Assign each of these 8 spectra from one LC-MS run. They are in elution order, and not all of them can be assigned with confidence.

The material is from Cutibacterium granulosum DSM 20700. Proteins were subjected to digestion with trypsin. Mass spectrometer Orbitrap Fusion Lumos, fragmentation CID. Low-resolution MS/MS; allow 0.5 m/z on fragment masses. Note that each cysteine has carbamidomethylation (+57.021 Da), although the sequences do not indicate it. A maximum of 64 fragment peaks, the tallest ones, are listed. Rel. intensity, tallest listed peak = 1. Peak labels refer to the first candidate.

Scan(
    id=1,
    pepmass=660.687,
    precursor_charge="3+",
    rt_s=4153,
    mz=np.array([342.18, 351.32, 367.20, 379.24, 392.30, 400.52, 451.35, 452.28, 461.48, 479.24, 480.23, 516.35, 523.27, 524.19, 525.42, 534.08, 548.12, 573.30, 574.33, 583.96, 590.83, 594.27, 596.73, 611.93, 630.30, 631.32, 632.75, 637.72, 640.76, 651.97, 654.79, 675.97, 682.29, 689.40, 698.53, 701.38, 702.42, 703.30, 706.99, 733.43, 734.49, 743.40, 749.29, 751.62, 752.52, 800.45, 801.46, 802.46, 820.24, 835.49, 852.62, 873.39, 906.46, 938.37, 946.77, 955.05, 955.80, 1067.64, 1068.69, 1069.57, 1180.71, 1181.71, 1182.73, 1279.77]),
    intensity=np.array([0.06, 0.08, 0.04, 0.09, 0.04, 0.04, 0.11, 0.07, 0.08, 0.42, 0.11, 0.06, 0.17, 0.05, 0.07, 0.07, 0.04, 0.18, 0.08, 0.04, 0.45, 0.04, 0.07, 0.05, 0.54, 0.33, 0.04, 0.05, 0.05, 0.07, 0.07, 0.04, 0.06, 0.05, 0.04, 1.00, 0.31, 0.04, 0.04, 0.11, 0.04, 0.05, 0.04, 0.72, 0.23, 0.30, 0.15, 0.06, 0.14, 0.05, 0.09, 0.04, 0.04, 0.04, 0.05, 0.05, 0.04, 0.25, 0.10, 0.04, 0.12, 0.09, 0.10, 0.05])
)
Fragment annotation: 379.24 y3 +FGR, 516.35 y4 +H, 573.30 y5 +G, 630.30 y6 +G, 701.38 y7 +A, 351.32 y7++, 800.45 y8 +V, 751.62 y14++, 820.24 y15++ +H, 342.18 b3 +DLL, 479.24 b4 +H, 689.40 b6 +PI, 852.62 b7 +Y, 1067.64 b9 +SQ, 1180.71 b10 +L, 590.83 b10++, 1279.77 b11 +V, 675.97 b12++ +A, 451.35 a4, 480.23 b4 isotope, 574.33 y5 isotope, 702.42 y7 isotope, 1068.69 b9 isotope, 1181.71 b10 isotope
Sequence: DLLHPIYSQLVAGGHFGR
Certainty: very high, 99%

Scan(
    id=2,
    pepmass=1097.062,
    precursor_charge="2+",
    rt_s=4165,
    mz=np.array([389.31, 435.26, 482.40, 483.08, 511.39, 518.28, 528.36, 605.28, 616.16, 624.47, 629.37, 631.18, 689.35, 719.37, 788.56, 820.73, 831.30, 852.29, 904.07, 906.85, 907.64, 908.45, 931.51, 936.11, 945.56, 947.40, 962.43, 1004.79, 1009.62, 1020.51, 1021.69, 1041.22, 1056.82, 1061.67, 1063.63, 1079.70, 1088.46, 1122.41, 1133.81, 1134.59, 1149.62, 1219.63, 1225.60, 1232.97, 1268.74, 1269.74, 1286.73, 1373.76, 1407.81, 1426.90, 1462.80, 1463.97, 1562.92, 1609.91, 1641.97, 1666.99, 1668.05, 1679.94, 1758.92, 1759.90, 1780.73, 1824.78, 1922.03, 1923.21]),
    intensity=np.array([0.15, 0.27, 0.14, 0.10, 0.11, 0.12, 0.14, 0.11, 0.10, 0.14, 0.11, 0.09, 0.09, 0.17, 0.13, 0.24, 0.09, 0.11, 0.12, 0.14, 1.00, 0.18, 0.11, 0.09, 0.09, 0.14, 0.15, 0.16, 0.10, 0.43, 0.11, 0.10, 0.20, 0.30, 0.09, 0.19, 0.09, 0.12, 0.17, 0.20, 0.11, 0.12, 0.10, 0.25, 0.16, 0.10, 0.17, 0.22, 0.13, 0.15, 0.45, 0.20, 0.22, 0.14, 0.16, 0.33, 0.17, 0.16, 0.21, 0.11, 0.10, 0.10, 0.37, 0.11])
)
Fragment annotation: 435.26 y3 +YPR, 719.37 y6 +GQV, 820.73 y7 +T, 907.64 y8 +S, 1020.51 y9 +I, 1133.81 y10 +L, 1232.97 y11 +V, 1462.80 y13 +N(deam)D, 1609.91 y14 +F, 1666.99 y15 +G, 1286.73 b12, 1373.76 b13 +S, 1758.92 b17, 1922.03 b18 +Y, 1268.74 b12-H2O, 1641.97 b16-H2O, 1088.46 prec-H2O++, 908.45 y8 isotope, 1021.69 y9 isotope, 1463.97 y13 isotope, 1668.05 y15 isotope, 1759.90 b17 isotope, 1923.21 b18 isotope
Sequence: VADQLGFN(deam)DVLISTGQVYPR
Certainty: high, 95%

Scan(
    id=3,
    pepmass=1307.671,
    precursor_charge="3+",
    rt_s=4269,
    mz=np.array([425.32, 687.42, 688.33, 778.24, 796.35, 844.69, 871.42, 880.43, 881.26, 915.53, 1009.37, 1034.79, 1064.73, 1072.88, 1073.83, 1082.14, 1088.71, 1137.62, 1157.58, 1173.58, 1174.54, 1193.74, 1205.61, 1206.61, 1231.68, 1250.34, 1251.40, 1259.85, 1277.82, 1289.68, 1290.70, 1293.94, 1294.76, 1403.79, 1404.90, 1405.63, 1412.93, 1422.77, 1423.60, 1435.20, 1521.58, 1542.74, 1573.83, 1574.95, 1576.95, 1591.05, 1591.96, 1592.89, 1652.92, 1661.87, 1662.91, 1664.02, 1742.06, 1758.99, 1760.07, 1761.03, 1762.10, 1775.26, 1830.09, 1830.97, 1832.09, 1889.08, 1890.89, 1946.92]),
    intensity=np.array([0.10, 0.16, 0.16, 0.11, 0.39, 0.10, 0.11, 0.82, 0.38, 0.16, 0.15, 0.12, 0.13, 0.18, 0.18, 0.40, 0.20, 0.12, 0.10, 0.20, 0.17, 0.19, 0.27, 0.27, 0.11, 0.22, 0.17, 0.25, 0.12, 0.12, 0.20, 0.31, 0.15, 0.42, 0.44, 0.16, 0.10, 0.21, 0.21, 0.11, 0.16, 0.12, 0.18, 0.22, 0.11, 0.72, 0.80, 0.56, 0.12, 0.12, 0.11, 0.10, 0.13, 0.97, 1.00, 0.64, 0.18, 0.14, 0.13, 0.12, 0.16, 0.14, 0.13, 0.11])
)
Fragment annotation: 687.42 y6, 1293.94 y12, 1422.77 y13 +E, 796.35 y15++ +PA, 1661.87 y16 +A, 1758.99 y17 +P, 1830.09 y18 +A, 1832.09 y36++, 880.43 b8, 1205.61 b11 +PVE, 1403.79 b13 +VV, 1573.83 b15 +GL, 1889.08 b18 +SEV, 915.53 y8-H2O or y18++, 1435.20 b29-NH3++ or b29-H2O++, 1591.05 y15 or y32-H2O++, 881.26 b8 isotope, 1294.76 y12 isotope, 1423.60 y13 isotope, 1574.95 b15 isotope, 1662.91 y16 isotope, 1760.07 y17 isotope
Sequence: RTFESTGTPVEVVGLSEVSDAPAPAETGTTFVENALIK via the M+1 peak
Certainty: very low, 25%
Next best: RTFESTGTPVEVVGLSEVSDAPAPAETGTTFVEN(deam)ALIK (very low, 10%)

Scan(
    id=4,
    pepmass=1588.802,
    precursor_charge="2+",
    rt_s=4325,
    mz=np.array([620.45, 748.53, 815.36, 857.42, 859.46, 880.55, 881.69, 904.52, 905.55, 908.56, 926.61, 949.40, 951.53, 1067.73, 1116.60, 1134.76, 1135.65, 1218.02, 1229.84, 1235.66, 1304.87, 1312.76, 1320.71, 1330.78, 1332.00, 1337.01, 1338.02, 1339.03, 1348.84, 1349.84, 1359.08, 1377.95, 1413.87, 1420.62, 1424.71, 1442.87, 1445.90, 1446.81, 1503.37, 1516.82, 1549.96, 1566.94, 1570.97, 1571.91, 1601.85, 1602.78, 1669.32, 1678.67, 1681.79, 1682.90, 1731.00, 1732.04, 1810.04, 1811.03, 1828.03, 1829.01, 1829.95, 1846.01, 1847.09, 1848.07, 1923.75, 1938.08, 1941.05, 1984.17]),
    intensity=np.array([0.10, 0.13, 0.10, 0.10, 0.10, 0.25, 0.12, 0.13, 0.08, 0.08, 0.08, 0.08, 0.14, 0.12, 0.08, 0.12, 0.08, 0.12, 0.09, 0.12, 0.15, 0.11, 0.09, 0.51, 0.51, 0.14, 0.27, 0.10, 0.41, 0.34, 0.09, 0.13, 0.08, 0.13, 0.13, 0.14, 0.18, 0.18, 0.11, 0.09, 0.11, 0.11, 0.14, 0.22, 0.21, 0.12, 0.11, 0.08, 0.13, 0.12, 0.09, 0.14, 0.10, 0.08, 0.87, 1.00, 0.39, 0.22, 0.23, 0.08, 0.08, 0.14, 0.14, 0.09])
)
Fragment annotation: 620.45 y6, 880.55 y8 +FI, 1229.84 y11 +YAD, 1330.78 y12 +T, 1601.85 y15 +GVD, 1828.03 y17 +PE, 1941.05 y18 +L, 748.53 b7, 904.52 b9 +GV, 1134.76 b11 +TE, 1235.66 b12 +T, 1348.84 b13 +L, 1445.90 b14 +P, 1846.01 b18, 1312.76 y12-H2O, 1116.60 b11-H2O, 1731.00 b17 or y16, 881.69 y8 isotope, 1135.65 b11 isotope, 1349.84 b13 isotope, 1446.81 b14 isotope, 1602.78 y15 isotope, 1829.01 y17 isotope, 1847.09 b18 isotope
Sequence: TAHIPEVGVTETLPEGVDTYADFIGSTIDK via the M+1 peak
Certainty: high, 90%

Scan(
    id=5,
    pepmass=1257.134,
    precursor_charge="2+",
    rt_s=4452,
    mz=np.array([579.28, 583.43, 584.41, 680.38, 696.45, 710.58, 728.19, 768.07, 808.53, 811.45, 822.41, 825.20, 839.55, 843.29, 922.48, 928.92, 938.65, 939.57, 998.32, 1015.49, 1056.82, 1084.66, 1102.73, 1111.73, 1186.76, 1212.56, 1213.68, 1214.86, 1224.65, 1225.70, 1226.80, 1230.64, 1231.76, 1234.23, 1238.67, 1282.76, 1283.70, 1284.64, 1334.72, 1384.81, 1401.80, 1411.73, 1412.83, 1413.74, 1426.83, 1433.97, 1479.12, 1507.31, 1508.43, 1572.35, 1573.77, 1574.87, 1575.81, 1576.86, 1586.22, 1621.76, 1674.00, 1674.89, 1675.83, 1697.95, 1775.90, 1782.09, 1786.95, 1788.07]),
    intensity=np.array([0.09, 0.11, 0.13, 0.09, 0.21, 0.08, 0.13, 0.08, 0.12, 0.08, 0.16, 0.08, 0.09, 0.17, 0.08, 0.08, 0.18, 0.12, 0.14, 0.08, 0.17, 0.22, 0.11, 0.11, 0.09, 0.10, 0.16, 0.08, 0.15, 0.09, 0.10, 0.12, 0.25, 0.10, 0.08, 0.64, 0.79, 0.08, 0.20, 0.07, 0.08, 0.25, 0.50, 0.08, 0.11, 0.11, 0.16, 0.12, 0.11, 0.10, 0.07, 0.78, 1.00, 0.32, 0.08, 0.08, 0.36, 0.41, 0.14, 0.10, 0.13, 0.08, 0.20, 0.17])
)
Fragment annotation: 583.43 y5, 696.45 y6 +L, 1282.76 y12, 1411.73 y13 +E, 1574.87 y14 +Y, 1674.00 y15 +V, 1786.95 y16 +L, 939.57 b9, 1102.73 b10 +Y, 1231.76 b11 +E, 938.65 y9-NH3, 710.58 b7-NH3, 922.48 b9-NH3, 1084.66 b10-H2O, 1213.68 b11-H2O, 1214.86 b11-H2O isotope, 1674.89 y15 isotope, 1788.07 y16 isotope
Sequence: LQLN(deam)DAALVYEPETSTALGFGFR
Certainty: very low, 25%
Next best: LQ(deam)LNDAALVYEPETSTALGFGFR (very low, 15%)
The doubt is over which residue is modified.

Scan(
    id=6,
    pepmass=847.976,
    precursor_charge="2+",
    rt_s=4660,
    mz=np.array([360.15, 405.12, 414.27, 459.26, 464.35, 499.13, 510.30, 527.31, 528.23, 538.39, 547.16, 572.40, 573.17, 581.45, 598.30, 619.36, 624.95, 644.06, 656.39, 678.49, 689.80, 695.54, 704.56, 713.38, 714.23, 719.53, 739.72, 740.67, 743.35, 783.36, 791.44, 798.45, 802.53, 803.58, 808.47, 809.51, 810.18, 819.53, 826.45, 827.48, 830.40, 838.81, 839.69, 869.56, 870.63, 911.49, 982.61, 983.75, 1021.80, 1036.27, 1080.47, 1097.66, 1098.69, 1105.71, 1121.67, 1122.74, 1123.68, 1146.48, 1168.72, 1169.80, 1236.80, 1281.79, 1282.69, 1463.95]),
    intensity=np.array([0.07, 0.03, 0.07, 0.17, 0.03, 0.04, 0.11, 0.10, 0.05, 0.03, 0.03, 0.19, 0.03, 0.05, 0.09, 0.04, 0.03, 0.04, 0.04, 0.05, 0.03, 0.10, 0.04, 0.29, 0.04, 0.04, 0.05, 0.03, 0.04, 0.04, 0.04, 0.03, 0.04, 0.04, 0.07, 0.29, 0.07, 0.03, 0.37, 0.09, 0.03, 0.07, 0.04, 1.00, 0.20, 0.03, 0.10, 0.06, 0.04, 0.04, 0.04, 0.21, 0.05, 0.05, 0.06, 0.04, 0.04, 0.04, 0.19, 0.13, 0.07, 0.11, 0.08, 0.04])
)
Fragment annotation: 360.15 y3 +QGR, 459.26 y4 +V, 572.40 y5 +I, 869.56 y8 +PTV, 982.61 y9 +I, 1097.66 y10 +D, 1168.72 y11 +A, 1281.79 y12 +L, 414.27 b4, 527.31 b5 +L, 598.30 b6 +A, 713.38 b7 +D, 826.45 b8 +I, 1236.80 b12, 1463.95 b14 +VQ, 510.30 b5-NH3, 581.45 b6-NH3, 808.47 b8-H2O, 809.51 b8-NH3, 1105.71 b11-H2O, 798.45 a8, 714.23 b7 isotope, 827.48 b8 isotope, 870.63 y8 isotope, 983.75 y9 isotope, 1098.69 y10 isotope, 1169.80 y11 isotope, 1282.69 y12 isotope
Sequence: NAN(deam)LLADIPTVIVQGR
Certainty: low, 55%
Next best: N(deam)ANLLADIPTVIVQGR (low, 40%)
The doubt is over which residue is modified.

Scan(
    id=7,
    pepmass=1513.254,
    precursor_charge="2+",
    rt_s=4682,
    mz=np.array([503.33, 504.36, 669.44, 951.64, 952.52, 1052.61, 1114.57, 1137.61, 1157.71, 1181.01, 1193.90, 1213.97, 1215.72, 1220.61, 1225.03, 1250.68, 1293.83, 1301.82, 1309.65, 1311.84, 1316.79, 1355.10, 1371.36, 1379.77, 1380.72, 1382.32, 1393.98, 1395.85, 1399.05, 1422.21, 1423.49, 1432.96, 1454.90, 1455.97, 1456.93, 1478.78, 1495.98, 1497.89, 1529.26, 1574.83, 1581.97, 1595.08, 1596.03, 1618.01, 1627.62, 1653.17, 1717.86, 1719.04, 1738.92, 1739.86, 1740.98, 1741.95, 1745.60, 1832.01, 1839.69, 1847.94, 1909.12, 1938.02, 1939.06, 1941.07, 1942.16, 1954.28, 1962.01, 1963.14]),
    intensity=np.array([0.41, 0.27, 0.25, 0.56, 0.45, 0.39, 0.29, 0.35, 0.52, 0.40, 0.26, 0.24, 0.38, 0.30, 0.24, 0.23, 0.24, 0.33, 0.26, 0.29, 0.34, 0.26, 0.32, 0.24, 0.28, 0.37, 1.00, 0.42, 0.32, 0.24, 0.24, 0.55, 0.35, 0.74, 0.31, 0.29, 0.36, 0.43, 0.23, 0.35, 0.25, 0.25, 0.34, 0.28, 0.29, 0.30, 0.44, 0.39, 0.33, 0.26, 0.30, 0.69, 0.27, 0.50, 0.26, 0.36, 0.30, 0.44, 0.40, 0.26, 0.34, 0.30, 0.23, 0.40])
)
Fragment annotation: 503.33 y5, 951.64 y9, 1137.61 y11 +AD, 1250.68 y12 +L, 1454.90 y14 +GF, 1618.01 y15 +Y, 1832.01 y17 +DV, 669.44 b6, 1941.07 b18-H2O, 1379.77 a13 or y13-H2O, 1942.16 b18-H2O isotope
Sequence: DYTAFALPGKEDVYGFLADSFTLPTGTK via the M+1 peak
Certainty: high, 90%

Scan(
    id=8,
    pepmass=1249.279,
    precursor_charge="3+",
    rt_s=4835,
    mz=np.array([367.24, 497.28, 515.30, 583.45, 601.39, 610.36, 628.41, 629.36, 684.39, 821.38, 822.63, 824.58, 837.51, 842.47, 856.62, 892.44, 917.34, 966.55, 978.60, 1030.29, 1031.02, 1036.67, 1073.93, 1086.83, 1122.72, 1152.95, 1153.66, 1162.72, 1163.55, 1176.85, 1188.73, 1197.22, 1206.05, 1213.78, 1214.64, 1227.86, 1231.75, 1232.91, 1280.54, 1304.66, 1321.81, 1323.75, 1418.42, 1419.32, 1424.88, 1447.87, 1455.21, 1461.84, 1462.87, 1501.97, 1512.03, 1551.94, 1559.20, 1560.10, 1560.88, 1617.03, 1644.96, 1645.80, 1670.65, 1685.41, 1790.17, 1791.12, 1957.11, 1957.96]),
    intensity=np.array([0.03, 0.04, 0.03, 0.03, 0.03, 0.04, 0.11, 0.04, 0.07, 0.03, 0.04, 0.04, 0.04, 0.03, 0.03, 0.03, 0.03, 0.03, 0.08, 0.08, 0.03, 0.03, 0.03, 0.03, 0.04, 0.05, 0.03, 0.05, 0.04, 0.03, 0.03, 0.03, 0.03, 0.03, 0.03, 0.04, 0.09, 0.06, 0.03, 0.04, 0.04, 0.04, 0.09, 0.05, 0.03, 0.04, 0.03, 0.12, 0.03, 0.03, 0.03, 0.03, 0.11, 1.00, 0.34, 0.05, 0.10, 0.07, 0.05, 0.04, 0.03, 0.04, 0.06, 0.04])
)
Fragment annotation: 684.39 y5, 821.38 y6 +H, 892.44 y7 +A, 978.60 y16++, 1418.42 y23++, 1461.84 y24++ +S, 1560.10 y26++ +PV, 1644.96 y28++ +GL, 515.30 b5, 628.41 b6 +L, 824.58 b8 +PV, 1791.12 b16, 497.28 b5-H2O, 610.36 b6-H2O, 1153.66 b11-H2O, 629.36 b6 isotope
Sequence: LSAWGLPVSPYYQ(deam)LVDTPDEVFDFIAHWGEHR
Certainty: very low, 30%